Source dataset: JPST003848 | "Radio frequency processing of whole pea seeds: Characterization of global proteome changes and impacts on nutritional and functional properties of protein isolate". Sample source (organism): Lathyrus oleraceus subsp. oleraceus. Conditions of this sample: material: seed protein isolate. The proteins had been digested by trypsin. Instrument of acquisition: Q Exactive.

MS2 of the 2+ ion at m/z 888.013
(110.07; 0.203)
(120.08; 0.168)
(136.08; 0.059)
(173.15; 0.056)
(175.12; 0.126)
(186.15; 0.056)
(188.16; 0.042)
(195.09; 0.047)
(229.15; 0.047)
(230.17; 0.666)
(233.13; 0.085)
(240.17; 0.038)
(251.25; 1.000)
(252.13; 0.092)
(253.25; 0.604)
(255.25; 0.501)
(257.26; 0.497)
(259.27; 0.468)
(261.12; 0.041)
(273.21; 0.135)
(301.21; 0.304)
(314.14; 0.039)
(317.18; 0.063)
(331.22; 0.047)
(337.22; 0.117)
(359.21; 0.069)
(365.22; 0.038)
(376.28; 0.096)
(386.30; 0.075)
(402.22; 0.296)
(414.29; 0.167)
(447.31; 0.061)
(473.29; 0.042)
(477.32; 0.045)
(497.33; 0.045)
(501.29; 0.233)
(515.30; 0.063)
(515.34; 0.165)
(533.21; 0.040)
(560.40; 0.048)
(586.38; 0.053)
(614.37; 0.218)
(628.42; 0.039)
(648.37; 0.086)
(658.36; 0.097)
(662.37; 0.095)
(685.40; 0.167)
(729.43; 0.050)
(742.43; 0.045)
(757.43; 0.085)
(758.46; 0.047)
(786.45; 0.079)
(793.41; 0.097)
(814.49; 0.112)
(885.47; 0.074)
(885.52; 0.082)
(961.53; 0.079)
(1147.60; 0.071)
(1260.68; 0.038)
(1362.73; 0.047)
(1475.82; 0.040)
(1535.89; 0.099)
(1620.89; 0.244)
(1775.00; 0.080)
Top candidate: [+229.1629]-AITIGEALETSALTR (prob. 99%)
Mods: a TMT 6/10/11-plex tag on the N-terminus; Monoisotopic mass: 1774.0039 Da; Bonds covered: 8 of 14; Termini: one end was not made by the enzyme; Order taken from the database: G5-E6, L8-E9, T10-T14
Annotation:
(110.07; 0.203) ?
(120.08; 0.168) ?
(136.08; 0.059) ?
(173.15; 0.056) ?
(175.12; 0.126) y1
(186.15; 0.056) ?
(188.16; 0.042) ?
(195.09; 0.047) ?
(229.15; 0.047) ?
(230.17; 0.666) intact tag
(233.13; 0.085) ?
(240.17; 0.038) ?
(251.25; 1.000) ?
(252.13; 0.092) ?
(253.25; 0.604) ?
(255.25; 0.501) ?
(257.26; 0.497) ?
(259.27; 0.468) ?
(261.12; 0.041) ?
(273.21; 0.135) a1
(301.21; 0.304) b1
(314.14; 0.039) ?
(317.18; 0.063) ?
(331.22; 0.047) ?
(337.22; 0.117) ?
(359.21; 0.069) ?
(365.22; 0.038) ?
(376.28; 0.096) ?
(386.30; 0.075) a2
(402.22; 0.296) ?
(414.29; 0.167) b2
(447.31; 0.061) ?
(473.29; 0.042) ?
(477.32; 0.045) ?
(497.33; 0.045) b3-H2O
(501.29; 0.233) ?
(515.30; 0.063) ?
(515.34; 0.165) b3
(533.21; 0.040) ?
(560.40; 0.048) ?
(586.38; 0.053) ?
(614.37; 0.218) ?
(628.42; 0.039) b4
(648.37; 0.086) y6
(658.36; 0.097) ?
(662.37; 0.095) ?
(685.40; 0.167) ?
(729.43; 0.050) ?
(742.43; 0.045) ?
(757.43; 0.085) ?
(758.46; 0.047) ?
(786.45; 0.079) ?
(793.41; 0.097) ?
(814.49; 0.112) b6
(885.47; 0.074) ?
(885.52; 0.082) b7
(961.53; 0.079) y9
(1147.60; 0.071) y11
(1260.68; 0.038) y12
(1362.73; 0.047) ?
(1475.82; 0.040) ?
(1535.89; 0.099) ?
(1620.89; 0.244) ?
(1775.00; 0.080) precursor